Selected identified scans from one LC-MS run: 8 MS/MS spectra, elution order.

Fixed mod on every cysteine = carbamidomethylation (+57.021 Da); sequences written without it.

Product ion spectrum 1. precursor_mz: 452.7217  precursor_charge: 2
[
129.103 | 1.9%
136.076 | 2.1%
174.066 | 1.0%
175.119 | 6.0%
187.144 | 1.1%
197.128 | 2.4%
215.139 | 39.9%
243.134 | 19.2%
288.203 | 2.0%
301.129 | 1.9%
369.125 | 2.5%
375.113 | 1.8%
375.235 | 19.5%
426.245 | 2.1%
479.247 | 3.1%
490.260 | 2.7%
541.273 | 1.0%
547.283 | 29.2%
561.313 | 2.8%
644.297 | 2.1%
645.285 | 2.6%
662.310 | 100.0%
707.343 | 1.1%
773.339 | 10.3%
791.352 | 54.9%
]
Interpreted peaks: 662.310 y6, 791.352 y7, 215.139 a2, 547.283 y5, 375.235 y3, 243.134 b2, 773.339 y7-H2O, 175.119 y1, 490.260 y4, 645.285 y6-NH3, 644.297 y6-H2O, 288.203 y2, 375.113 internal DGDS
Hits: {"IEDGDSIR": "almost certain, 99%"}

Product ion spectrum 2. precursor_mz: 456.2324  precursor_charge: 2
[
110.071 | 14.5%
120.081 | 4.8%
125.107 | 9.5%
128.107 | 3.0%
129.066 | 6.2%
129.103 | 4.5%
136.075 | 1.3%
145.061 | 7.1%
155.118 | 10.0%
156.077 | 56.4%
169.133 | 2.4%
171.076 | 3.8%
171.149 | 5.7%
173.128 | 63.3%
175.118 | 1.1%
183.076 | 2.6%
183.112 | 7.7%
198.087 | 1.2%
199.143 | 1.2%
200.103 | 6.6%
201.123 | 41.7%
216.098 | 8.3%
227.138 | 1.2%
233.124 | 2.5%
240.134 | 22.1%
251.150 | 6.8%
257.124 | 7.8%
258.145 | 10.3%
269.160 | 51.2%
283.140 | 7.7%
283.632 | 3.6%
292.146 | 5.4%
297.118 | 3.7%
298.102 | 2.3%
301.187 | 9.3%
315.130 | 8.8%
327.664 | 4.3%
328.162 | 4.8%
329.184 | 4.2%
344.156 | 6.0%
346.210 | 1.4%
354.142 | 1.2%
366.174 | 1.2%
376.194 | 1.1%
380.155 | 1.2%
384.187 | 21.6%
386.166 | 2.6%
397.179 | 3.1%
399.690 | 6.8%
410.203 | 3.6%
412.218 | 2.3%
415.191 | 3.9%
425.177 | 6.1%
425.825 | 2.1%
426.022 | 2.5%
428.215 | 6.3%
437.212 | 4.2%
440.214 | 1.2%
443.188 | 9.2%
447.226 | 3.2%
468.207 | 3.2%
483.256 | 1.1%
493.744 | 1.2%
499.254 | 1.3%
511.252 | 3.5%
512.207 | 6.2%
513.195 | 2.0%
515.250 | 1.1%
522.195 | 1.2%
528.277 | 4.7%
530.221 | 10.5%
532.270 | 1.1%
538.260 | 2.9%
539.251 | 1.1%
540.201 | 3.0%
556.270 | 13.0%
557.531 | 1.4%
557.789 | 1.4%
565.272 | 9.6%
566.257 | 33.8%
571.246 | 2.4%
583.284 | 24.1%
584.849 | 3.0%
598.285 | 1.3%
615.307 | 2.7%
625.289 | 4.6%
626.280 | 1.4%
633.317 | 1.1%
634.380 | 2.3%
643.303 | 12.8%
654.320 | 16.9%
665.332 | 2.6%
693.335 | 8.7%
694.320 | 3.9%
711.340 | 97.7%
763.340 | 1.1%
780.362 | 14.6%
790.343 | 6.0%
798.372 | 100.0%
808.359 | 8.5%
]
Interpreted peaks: 798.372 y8, 711.340 y7, 173.128 a2, 156.077 y1, 269.160 y2, 201.123 b2, 566.257 y5-NH3, 583.284 y5, 240.134 b3-H2O, 384.187 y3, 654.320 y6, 780.362 y8-H2O, 110.071 immonium H, 643.303 b7, 258.145 b3, 565.272 y5-H2O, 301.187 a4, 315.130 internal QAD, 693.335 y7-H2O, 216.098 internal SGA, 257.124 internal GAQ, 283.140 y5-H2O++, 183.112 b2-H2O, 145.061 internal SG, 251.150 y2-H2O, 399.690 y8++, 200.103 internal AQ, 428.215 internal QADL, 129.066 internal GA, 344.156 internal SGAQ, 292.146 y5++, 328.162 internal GAQA, 528.277 b6, 625.289 b7-H2O, 327.664 y6++, 329.184 b4, 437.212 y4-H2O, 694.320 y7-NH3, 283.632 y5-NH3++, 511.252 b6-NH3, 447.226 p-H2O++, 615.307 a7, 386.166 internal AQAD, 626.280 b7-NH3, 440.214 b5-NH3, 198.087 internal SGA-H2O, 366.174 y3-H2O
Hits: {"LSGAQADLH": "almost certain, 99%"}

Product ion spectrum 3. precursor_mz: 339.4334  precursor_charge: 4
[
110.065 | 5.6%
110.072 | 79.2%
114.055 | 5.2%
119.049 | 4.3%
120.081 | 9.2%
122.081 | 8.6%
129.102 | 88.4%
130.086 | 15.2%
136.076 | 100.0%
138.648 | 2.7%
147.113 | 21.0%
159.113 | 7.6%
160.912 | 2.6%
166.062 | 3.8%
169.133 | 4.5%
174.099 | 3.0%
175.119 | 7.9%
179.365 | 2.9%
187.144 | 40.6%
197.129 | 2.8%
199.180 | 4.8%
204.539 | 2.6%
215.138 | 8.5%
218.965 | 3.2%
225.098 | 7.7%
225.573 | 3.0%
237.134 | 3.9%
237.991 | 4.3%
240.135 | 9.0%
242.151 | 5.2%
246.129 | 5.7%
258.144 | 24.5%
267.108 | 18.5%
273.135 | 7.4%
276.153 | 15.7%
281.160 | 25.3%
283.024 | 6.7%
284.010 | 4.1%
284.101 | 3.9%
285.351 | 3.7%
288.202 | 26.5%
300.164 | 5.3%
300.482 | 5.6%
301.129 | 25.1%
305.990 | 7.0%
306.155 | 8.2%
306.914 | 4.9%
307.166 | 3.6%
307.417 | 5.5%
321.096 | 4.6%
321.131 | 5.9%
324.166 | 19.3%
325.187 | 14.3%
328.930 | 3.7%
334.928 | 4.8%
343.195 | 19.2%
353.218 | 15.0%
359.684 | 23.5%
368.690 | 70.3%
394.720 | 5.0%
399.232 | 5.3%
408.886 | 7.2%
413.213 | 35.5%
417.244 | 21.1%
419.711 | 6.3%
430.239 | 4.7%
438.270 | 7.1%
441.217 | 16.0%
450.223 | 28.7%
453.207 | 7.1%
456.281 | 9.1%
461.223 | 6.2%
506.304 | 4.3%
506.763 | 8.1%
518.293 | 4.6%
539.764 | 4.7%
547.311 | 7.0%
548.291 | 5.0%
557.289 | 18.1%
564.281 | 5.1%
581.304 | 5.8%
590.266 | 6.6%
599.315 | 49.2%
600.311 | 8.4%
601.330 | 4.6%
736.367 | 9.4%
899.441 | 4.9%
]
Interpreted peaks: 136.076 immonium Y, 129.102 y1-H2O, 110.072 immonium H, 368.690 y6++, 599.315 y5, 187.144 internal TL-CO, 413.213 y3, 450.223 y7++, 301.129 internal YH, 258.144 y2-H2O, 359.684 y6-H2O++, 147.113 y1, 324.166 internal HSV, 343.195 b3, 267.108 internal HE, 557.289 y9++, 441.217 y7-H2O++, 276.153 y2, 130.086 y1-NH3, 325.187 b3-H2O, 736.367 y6, 456.281 b4, 215.138 internal TL, 306.155 internal HSV-H2O, 506.763 y8++, 225.098 internal HS, 273.135 internal YH-CO, 453.207 internal SVHE, 438.270 b4-H2O, 461.223 internal HSVH, 581.304 y5-H2O, 246.129 y6+++, 300.482 y7+++, 300.164 y5++, 242.151 b2, 114.055 b1, 548.291 y9-H2O++, 899.441 y7, 334.928 p-H2O++++, 601.330 b5-H2O, 237.134 internal VH, 197.129 internal TL-H2O
Hits: {"(ac)-AKTLYHSVHEK": "almost certain, 99%"}

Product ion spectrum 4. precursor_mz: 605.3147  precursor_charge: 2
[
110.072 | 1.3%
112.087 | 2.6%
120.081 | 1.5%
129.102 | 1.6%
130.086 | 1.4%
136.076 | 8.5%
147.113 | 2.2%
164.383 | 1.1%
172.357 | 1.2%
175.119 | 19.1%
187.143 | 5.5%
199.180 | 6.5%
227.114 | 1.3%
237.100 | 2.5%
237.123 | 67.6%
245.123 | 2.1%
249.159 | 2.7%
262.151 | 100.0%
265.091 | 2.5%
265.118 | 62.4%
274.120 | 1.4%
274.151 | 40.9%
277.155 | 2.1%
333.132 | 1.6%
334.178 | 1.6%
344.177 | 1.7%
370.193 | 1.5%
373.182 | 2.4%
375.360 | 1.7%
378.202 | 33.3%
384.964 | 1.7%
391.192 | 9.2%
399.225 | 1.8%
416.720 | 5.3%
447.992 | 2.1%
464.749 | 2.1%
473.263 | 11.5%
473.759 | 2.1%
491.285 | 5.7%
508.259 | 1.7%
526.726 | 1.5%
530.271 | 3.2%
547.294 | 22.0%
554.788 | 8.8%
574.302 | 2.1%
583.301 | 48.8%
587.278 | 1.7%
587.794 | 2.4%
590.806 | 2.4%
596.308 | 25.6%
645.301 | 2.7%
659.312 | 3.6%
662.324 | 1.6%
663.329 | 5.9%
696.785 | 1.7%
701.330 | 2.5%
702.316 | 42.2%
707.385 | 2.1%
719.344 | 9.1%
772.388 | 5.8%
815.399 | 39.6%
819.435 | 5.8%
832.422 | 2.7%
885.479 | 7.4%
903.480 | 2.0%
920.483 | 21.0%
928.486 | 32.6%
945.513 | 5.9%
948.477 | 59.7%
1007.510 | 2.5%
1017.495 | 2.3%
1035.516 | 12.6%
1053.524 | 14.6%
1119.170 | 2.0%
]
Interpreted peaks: 262.151 y2, 237.123 a2, 265.118 b2, 948.477 b8, 702.316 y6-NH3, 815.399 y7-NH3, 378.202 b3, 928.486 y8-NH3, 596.308 p-H2O++, 547.294 y4, 920.483 a8, 175.119 y1, 1035.516 b9, 473.263 y8++, 391.192 y3, 719.344 y6, 554.788 y9++, 136.076 immonium Y, 663.329 b6, 945.513 y8, 819.435 b7, 491.285 b4, 416.720 y7++, 530.271 y4-NH3, 832.422 y7, 249.159 internal YL-CO, 645.301 y5-NH3, 112.087 immonium R-NH3, 701.330 y6-H2O, 1007.510 a9, 373.182 y3-H2O, 1017.495 b9-H2O, 277.155 internal YL, 464.749 y8-NH3++, 245.123 y2-NH3, 399.225 internal LLGD, 662.324 y5
Hits: {"TYLLGDRESR": "almost certain, 99%"}

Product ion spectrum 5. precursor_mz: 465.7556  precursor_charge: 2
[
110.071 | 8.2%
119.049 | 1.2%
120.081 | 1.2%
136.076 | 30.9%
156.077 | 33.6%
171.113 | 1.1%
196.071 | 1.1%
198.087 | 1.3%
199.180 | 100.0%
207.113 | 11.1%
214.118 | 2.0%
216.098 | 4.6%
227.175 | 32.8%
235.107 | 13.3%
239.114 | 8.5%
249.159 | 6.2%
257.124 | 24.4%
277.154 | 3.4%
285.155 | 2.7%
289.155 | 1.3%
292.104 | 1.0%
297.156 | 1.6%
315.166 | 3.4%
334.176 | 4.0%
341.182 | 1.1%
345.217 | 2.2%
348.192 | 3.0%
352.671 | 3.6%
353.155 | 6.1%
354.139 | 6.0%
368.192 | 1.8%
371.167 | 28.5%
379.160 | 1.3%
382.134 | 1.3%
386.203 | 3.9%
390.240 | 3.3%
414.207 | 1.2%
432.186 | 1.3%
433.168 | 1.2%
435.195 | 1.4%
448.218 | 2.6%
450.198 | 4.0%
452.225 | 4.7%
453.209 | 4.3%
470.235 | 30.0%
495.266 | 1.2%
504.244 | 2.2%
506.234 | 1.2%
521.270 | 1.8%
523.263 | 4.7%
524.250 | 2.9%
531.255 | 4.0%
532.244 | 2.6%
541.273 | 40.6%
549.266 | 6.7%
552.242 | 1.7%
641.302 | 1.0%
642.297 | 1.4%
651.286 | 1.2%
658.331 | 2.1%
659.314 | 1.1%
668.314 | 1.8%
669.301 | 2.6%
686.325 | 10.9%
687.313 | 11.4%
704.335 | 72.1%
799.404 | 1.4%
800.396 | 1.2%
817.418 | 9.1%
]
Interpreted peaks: 199.180 a2, 704.335 y6, 541.273 y5, 156.077 y1, 227.175 b2, 136.076 immonium Y, 470.235 y4, 371.167 y3, 257.124 y2, 235.107 internal YA, 687.313 y6-NH3, 207.113 internal YA-CO, 686.325 y6-H2O, 817.418 y7, 239.114 y2-H2O, 110.071 immonium H, 249.159 internal LY-CO, 353.155 y3-H2O, 354.139 y3-NH3, 523.263 y5-H2O, 452.225 y4-H2O, 216.098 internal NT, 453.209 y4-NH3, 334.176 internal YAV, 386.203 internal AVNT, 352.671 y6++, 277.154 internal LY, 315.166 internal VNT, 390.240 b3, 348.192 internal LYA, 524.250 y5-NH3, 285.155 internal AVN, 448.218 internal YAVN, 214.118 internal VN, 297.156 internal VNT-H2O, 799.404 y7-H2O, 198.087 internal NT-H2O, 800.396 y7-NH3, 171.113 internal AV
Hits: {"LLYAVNTH": "almost certain, 99%"}

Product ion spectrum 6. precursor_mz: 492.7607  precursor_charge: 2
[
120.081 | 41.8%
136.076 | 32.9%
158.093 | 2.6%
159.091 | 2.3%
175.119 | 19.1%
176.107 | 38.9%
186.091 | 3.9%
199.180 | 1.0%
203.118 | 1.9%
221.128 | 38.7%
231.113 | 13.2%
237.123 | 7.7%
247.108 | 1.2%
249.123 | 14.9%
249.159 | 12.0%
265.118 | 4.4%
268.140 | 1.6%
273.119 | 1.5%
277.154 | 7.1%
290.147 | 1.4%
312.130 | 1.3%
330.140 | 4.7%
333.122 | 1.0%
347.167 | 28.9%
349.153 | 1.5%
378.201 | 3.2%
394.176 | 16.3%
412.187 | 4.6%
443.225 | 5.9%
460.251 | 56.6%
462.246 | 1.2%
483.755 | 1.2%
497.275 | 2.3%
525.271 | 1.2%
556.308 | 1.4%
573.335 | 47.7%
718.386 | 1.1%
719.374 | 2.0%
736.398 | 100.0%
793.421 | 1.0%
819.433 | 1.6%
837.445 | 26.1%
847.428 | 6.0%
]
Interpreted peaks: 736.398 y6, 460.251 y4, 573.335 y5, 120.081 immonium F, 221.128 a2, 136.076 immonium Y, 347.167 y3, 837.445 y7, 175.119 y1, 394.176 b3-H2O, 249.123 b2, 231.113 b2-H2O, 249.159 internal YL-CO, 237.123 internal TY-CO, 277.154 internal YL, 443.225 y4-NH3, 330.140 y3-NH3, 412.187 b3, 265.118 internal TY, 378.201 internal TYL, 158.093 y1-NH3, 497.275 a4, 719.374 y6-NH3, 819.433 y7-H2O, 273.119 y2-NH3, 290.147 y2, 556.308 y5-NH3, 483.755 p-H2O++, 247.108 internal TY-H2O, 525.271 b4, 718.386 y6-H2O
Hits: {"FTYLLGDR": "almost certain, 99%"}

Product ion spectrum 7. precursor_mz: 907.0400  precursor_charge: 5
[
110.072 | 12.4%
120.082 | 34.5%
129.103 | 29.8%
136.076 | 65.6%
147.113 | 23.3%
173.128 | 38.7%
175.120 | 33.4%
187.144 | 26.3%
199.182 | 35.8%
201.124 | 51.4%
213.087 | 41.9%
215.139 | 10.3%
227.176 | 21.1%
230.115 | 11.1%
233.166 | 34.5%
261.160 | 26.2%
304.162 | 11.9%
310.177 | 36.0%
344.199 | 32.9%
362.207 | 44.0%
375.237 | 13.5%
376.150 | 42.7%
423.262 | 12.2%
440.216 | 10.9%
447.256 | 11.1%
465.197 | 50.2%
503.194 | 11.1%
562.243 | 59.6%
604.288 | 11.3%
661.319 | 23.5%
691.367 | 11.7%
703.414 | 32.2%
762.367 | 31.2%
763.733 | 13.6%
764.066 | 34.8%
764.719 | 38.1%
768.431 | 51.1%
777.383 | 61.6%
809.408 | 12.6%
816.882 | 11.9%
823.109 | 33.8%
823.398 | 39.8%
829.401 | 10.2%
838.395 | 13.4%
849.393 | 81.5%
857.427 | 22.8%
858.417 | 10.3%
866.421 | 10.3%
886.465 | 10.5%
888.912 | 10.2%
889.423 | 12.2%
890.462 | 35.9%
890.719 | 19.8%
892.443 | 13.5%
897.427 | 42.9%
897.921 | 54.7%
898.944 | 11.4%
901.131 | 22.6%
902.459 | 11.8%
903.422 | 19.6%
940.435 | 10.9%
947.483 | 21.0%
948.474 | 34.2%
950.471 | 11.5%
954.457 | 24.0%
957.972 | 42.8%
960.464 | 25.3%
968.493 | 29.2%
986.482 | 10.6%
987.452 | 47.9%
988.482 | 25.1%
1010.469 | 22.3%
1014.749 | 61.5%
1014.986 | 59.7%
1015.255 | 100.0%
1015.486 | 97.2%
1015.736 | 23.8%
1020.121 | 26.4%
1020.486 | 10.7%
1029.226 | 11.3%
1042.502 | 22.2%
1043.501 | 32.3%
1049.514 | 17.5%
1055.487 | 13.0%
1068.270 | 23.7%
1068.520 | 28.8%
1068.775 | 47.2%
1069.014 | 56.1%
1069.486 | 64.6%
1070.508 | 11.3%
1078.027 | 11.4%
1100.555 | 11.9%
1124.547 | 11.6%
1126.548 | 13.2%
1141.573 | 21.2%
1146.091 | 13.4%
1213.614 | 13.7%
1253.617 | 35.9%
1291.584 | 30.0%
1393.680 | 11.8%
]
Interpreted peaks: 849.393 y7, 136.076 immonium Y, 562.243 y4, 987.452 y17++, 1253.617 y11, 120.082 immonium F, 948.474 y8, 175.120 y1, 762.367 y6, 661.319 y5, 1141.573 b19++, 903.422 y15++, 1049.514 y9, 110.072 immonium H, 304.162 y2
Hits: {"(ac)-KTLYHSVHEKIFTLPGDCLIYPAHDYHGFTVSTVEEER": "highly likely, 85%", "another sequence or form": "less likely, 15%"}

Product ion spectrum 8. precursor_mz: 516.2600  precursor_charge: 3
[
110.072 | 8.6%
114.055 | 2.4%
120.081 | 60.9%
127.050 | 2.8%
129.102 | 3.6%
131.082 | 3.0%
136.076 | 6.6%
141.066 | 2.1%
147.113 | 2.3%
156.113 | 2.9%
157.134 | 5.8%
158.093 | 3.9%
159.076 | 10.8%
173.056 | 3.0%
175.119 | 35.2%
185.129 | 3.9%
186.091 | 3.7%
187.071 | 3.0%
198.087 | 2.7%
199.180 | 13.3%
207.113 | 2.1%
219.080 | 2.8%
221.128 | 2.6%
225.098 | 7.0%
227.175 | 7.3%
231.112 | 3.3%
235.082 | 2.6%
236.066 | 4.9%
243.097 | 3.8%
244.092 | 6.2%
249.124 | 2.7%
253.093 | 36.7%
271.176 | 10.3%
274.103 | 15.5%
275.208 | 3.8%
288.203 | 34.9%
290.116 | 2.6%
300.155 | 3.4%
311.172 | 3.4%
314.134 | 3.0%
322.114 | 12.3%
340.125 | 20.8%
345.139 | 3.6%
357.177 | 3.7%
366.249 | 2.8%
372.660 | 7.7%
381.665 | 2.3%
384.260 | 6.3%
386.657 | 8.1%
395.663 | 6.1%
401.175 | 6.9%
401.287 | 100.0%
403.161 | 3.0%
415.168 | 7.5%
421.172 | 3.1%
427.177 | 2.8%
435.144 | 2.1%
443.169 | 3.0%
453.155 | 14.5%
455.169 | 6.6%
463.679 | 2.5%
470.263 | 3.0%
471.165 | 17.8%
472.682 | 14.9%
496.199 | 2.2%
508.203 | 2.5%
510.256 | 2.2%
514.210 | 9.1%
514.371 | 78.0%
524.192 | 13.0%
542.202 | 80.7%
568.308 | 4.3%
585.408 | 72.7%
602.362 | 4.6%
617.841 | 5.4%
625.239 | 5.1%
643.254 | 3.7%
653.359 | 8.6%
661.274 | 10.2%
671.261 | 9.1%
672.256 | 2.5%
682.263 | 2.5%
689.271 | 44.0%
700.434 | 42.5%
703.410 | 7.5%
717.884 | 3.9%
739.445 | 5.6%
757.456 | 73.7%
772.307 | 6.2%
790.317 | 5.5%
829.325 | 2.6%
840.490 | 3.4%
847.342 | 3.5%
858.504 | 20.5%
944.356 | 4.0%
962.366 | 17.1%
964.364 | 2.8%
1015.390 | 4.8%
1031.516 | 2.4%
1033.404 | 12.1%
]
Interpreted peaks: 401.287 y3, 542.202 b5, 514.371 y4, 757.456 y7, 585.408 y5, 120.081 immonium F, 689.271 b6, 700.434 y6, 253.093 b2, 175.119 y1, 288.203 y2, 340.125 b3, 858.504 y8, 471.165 b4, 962.366 b9, 274.103 internal TGD, 472.682 b9-H2O++, 453.155 b4-H2O, 199.180 internal LL-CO, 524.192 b5-H2O, 322.114 b3-H2O, 1033.404 b10, 159.076 internal TG, 271.176 y2-NH3, 661.274 a6, 514.210 a5, 671.261 b6-H2O, 110.072 immonium H, 386.657 b7-H2O++, 415.168 b8-H2O++, 227.175 internal LL, 225.098 a2, 384.260 y3-NH3, 244.092 internal GDA, 772.307 b7-H2O, 395.663 b7++, 157.134 internal AL-CO, 739.445 y7-H2O, 790.317 b7, 1015.390 b10-H2O, 944.356 b9-H2O, 158.093 y1-NH3, 185.129 internal AL, 357.177 internal GDAL, 345.139 b6++, 847.342 b8, 300.155 internal DAL, 840.490 y8-H2O, 231.112 internal FT-H2O, 421.172 internal FTGD, 131.082 internal TG-CO, 187.071 internal DA, 443.169 a4, 173.056 internal GD, 427.177 internal HSMA, 127.050 b2++, 219.080 internal SM, 249.124 internal FT, 221.128 internal FT-CO, 829.325 b8-H2O, 235.082 b2-H2O, 290.116 internal SMA, 508.203 b10-H2O++, 510.256 p-H2O+++, 141.066 internal TG-H2O
Hits: {"DHSMAFTGDALLIR": "almost certain, 99%"}

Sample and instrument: Sample origin: Homo sapiens. The spectra were recorded with HCD fragmentation.